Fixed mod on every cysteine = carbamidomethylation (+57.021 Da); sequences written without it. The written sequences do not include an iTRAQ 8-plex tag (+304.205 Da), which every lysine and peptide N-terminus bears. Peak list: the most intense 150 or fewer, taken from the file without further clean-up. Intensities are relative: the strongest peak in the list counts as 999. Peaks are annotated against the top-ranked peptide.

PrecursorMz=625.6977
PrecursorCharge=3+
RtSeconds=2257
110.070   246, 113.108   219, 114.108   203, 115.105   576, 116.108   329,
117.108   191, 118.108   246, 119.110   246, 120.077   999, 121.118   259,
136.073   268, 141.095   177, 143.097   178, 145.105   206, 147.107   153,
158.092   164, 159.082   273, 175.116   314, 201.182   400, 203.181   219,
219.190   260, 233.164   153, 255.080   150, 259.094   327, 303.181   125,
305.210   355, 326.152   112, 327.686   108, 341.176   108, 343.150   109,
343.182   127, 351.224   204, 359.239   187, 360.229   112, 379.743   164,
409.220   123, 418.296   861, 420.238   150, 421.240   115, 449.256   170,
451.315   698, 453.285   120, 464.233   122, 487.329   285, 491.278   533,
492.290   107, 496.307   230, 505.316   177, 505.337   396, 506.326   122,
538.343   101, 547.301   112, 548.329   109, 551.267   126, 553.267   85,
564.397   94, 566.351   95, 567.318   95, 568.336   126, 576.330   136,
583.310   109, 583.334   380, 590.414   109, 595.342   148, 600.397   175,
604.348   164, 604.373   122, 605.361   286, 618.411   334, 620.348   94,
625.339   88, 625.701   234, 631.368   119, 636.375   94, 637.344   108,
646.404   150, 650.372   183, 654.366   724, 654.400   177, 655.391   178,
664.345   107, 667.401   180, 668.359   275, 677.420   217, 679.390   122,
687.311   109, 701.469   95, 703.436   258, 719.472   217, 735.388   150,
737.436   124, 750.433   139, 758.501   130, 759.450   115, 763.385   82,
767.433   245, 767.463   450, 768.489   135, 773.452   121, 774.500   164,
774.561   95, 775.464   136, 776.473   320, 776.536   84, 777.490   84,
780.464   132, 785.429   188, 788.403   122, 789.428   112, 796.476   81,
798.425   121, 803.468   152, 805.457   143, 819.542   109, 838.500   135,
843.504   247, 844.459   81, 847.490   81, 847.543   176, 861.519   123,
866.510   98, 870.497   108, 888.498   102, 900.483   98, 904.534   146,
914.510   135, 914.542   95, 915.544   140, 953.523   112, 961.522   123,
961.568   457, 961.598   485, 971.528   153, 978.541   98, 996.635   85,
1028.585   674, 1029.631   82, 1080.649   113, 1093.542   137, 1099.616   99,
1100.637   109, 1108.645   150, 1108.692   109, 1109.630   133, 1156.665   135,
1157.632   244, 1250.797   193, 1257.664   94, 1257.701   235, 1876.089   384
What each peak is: 110.07: imm H | 113.11: tag reporter | 114.11: tag reporter | 115.11: tag reporter | 116.11: tag reporter | 117.11: tag reporter | 118.11: tag reporter | 119.11: tag reporter | 121.12: tag reporter | 158.09: y1-NH3 | 175.12: y1 | 305.21: tag ion | 327.69: y6 2+ | 359.24: y3 | 409.22: internal-IASH | 418.30: b1 | 449.26: y8-NH3 2+ | 496.31: y4 | 505.34: b2 | 583.33: y5 | 590.41: a3 | 600.40: b3-H2O | 618.41: b3 | 637.34: y6-NH3 | 654.37: y6 | 719.47: b4 | 750.43: y7-NH3 | 767.46: y7 | 776.47: b5 | 904.53: b7 | 914.51: y8 | 953.52: y9-H2O | 961.57: b8 | 971.53: y9 | 1099.62: y11 | 1108.65: b9 | 1257.66: y13
Plausible peptides:
#1 ISITGAGGFIASHIAR 99%
Elemental formula: C77[13C]7H139N24[15N]O23
Mass error: +1.7 ppm
Bonds covered: 13 of 15
From protein: NAD-dependent epimerase/dehydratase domain-containing protein (Ahy_A06g027525, A0A445CNY6)
Location: 30-45
Precursor neutral mass: 1874.071 Da

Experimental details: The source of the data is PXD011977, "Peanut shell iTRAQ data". The sample was taken from Arachis hypogaea. Recorded for this sample: run type: fraction series; material: shell; extract: high-pH reversed-phase peptide fraction; itraq channels: mixed treatment conditions. For digestion, trypsin was used. The mass spectrometer was TripleTOF 5600.